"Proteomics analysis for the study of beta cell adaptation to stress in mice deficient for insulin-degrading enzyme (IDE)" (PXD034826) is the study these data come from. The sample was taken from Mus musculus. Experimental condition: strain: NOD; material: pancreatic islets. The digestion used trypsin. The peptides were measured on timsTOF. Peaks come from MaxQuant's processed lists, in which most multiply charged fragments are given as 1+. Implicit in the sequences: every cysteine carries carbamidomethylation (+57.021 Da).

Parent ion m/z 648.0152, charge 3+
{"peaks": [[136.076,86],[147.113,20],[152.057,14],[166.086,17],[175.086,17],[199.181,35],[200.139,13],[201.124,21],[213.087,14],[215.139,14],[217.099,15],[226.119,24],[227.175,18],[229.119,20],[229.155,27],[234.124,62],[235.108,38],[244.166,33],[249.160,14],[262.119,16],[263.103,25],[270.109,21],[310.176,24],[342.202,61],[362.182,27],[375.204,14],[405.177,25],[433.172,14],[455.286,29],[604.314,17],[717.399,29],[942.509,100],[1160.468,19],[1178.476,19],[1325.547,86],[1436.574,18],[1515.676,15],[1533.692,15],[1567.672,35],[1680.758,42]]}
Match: IIDLIPDGYPQISCLPK, 99%
Molecular formula: C89H144N20O26S
Matched intensity: 40%
Protein: Sodium/potassium-transporting ATPase subunit beta-3 (Atp1b3, P97370)
Organism: Mus musculus
Order taken from the database: I5-Y9, P10-Q11, S13-L15
Matched peaks:
942.509	y8
136.076	Imm-Y
342.202	b3
199.181	a2
244.166	y2
717.399	y6
455.286	b4
270.109	internal PDG
147.113	y1
227.175	b2
604.314	y5
433.172	internal PDGY